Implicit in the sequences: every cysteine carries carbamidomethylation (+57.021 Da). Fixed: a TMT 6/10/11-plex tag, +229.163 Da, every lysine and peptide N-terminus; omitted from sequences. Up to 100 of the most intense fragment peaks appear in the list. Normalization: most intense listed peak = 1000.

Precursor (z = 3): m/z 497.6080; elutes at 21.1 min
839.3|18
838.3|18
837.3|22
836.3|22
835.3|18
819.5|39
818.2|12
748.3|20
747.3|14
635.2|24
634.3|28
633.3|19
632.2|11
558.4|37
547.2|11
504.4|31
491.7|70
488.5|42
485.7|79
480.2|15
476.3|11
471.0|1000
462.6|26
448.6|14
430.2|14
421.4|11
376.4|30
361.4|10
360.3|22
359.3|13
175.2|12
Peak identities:
376.4: y1 +K
504.4: y2 +Q
360.3: y4^2 +SQ
558.4: b8^2
491.7: p-18^3
Best match: HNFSGSQQK, 90%
Precursor error: -1.4 ppm
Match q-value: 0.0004
Protein's organism: Mus musculus

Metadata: The sample was obtained from Mus musculus. Digest: trypsin. The fragmentation method was CID. Fragment masses are of low resolution, good to about 0.5 m/z.